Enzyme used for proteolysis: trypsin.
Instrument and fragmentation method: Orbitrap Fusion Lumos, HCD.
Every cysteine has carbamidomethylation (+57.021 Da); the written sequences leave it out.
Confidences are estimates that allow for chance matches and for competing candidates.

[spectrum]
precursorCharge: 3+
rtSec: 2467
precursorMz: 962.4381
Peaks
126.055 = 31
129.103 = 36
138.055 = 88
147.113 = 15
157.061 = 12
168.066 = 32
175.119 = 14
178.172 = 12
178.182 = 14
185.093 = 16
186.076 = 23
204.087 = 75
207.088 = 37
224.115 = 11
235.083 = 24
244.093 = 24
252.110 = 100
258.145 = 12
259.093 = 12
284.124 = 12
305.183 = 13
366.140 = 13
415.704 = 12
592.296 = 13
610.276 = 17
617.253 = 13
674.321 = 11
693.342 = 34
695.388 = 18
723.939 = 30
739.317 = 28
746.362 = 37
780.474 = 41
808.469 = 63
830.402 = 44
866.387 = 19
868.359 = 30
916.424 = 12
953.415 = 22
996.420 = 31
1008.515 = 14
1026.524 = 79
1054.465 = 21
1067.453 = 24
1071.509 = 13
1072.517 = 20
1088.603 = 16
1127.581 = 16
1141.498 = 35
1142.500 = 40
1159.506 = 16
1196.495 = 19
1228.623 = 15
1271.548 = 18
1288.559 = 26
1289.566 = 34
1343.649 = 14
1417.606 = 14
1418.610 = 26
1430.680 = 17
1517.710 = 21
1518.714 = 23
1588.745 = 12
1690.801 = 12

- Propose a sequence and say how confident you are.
  HNPFNEEQAETASSDTTPVHTTSQEK (99%)

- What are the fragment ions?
  129.103 (y1-H2O), 147.113 (y1), 224.115 (a2), 235.083 (b2-NH3), 252.110 (b2), 258.145 (y2-H2O), 415.704 (y7(2+)), 592.296 (y5), 610.276 (b5), 617.253 (internal PFNEE), 693.342 (y6), 739.317 (b6), 830.402 (y7), 868.359 (b7), 996.420 (b8), 1008.515 (y9-H2O), 1026.524 (y9), 1067.453 (b9), 1127.581 (y10), 1196.495 (b10), 1228.623 (y11), 1343.649 (y12), 1430.680 (y13), 1517.710 (y14), 1518.714 (y14 isotope), 1588.745 (y15)

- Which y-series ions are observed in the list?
  y1, y5, y6, y7, y9, y10, y11, y12, y13, y14 and y15.

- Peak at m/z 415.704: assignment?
  Peak at m/z 415.704, assigned y7(2+): the last 7 residues (HTTSQEK), charge 2+.

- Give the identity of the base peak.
  At m/z 252.110 the ion is b2, which denotes the first 2 residues (HN), charge 1+.